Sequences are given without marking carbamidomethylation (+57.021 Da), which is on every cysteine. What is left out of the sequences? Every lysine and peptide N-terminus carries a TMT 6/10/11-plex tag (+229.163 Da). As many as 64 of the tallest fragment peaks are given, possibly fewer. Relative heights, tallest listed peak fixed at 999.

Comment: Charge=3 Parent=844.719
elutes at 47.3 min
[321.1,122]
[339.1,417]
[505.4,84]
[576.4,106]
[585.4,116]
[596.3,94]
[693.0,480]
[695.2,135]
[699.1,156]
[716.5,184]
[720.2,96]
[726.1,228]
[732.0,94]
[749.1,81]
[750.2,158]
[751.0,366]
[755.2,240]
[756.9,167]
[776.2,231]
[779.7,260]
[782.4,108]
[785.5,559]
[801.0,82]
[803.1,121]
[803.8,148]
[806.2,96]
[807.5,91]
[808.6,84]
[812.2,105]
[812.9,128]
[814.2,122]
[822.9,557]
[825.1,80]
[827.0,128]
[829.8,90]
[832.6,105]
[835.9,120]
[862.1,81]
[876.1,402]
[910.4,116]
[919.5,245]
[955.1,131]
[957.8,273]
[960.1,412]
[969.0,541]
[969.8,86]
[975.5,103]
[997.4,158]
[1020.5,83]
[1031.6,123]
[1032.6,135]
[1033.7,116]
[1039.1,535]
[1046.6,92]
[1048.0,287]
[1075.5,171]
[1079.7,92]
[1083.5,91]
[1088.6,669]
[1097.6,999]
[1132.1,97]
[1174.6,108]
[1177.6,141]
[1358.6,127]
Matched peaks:
  339.1 y2
  596.3 y5
  695.2 y6
  782.4 y7
  1020.5 y9
  1358.6 y13
  779.7 y15^2
  585.4 b4
  716.5 b5
  975.5 b7
  1046.6 b8
  1174.6 b9
  756.9 b13^2
  807.5 b14^2
  876.1 b15^2
  969.0 b17^2
  997.4 b18^2
  1048.0 b19^2
  1097.6 b20^2
  1177.6 b21^2
  785.5 b21^3
  321.1 y2-H2O
  960.1 b17-H2O^2
  1039.1 b19-H2O^2
  919.5 y8 or b16^2
First choice: AGQVMCVAQGSGHTHSVGTVCC [0.99]
PTMs: only the fixed ones; Theoretical neutral mass: 2531.1341 Da; Bond coverage: 14 of 21; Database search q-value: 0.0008; Protein: Transducin beta-like protein 3 (TBL3, Q12788); Position in protein: 408-429; Taxon: Homo sapiens

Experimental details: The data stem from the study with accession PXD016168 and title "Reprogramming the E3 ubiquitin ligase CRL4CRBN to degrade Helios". The sample analysed here came from Homo sapiens. Sample details: run type: fraction series; strain: Jurkat; material: cells; health: T-cell acute lymphoblastic leukemia cell line; time: 4 hours; tmt channels: vehicle (DMSO) x3, ALV1 1 µM, ALV2 1 µM; fraction: 24. Peptides were generated by digestion with trypsin. Instrument: Orbitrap Fusion Lumos (fragmentation by CID). The fragment scans are low resolution (about ±0.5 m/z).